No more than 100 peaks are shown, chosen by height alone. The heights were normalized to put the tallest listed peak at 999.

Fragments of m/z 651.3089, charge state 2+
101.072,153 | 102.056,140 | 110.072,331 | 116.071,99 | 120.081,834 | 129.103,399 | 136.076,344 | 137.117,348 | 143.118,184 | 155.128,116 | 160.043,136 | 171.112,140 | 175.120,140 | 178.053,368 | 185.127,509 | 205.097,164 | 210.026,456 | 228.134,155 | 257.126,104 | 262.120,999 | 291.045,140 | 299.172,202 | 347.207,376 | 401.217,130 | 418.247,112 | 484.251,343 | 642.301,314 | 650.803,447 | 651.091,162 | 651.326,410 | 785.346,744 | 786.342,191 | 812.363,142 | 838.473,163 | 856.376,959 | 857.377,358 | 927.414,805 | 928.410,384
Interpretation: FGGLAAGEDNGQR(+10.01)
Match confidence: 99%
Monoisotopic mass: 1300.6035 Da
Precursor error: -0.2 ppm
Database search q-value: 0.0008
Residues the ladder does not order: F1-G2, G7-D9, N10-Q12
What each peak is: {"185.13": "y1", "484.25": "y4", "785.35": "y7", "856.38": "y8", "927.41": "y9", "205.10": "b2", "262.12": "b3", "642.30": "p-H2O++", "143.12": "internal GL-CO", "171.11": "internal GL", "228.13": "internal GGL", "299.17": "internal GGLA", "101.07": "immonium Q", "102.06": "immonium E", "120.08": "immonium F", "857.38": "y8 M+1", "928.41": "y9 M+1"}

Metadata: The sample: organism: Homo sapiens; hepatitis C virus; strain: Huh7.5; material: cell lysate streptavidin pull-down; extract: biotinylated proteins, streptavidin enrichment, in-gel trypsin digest. Digested with trypsin. Data were collected with HCD fragmentation on Q Exactive.